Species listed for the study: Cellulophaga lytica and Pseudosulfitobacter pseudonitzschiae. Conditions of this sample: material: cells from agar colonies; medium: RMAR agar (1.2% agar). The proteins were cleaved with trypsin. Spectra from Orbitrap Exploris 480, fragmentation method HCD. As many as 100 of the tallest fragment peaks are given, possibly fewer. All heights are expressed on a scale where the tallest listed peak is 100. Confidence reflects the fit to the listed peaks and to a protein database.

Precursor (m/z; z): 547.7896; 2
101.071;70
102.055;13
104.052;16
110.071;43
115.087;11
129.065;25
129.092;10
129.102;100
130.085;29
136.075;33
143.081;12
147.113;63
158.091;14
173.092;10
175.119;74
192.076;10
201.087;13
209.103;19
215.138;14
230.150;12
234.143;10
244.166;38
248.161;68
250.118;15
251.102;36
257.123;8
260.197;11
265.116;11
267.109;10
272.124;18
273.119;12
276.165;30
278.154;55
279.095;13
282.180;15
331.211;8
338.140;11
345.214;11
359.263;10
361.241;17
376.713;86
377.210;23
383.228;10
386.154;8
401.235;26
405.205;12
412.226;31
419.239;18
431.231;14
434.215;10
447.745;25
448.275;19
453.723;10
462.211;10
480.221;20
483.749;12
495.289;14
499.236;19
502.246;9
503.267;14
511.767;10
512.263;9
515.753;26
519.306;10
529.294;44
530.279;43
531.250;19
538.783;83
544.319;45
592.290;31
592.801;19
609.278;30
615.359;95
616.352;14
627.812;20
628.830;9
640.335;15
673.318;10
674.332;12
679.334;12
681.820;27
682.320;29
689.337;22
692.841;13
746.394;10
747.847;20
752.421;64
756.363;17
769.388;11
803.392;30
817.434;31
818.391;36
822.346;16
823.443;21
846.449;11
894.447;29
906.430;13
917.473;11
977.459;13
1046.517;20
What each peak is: [(175.119, "y1+ +R"), (431.231, "y4+ +NAA"), (544.319, "y5+ +I"), (615.359, "y6+ +A"), (752.421, "y7+ +H"), (376.713, "y7++"), (823.443, "y8+ +A"), (412.226, "y8++"), (447.745, "y9++ +A"), (201.087, "b2+ +EA"), (272.124, "b3+ +A"), (480.221, "b5+ +AH"), (158.091, "y1-NH3+"), (462.211, "b5-H2O+"), (102.055, "a1+"), (173.092, "a2+"), (538.783, "precursor-H2O++"), (257.123, "int(NAA)"), (110.071, "immonium H")]
Call: EAAAHAINAAR 0.99
Modified residues: none | Elemental formula: C45H75N17O15 | Error: +1.6 ppm | Intensity explained: 29% | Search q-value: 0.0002 | Order taken from the database: E1-A2, N8-A10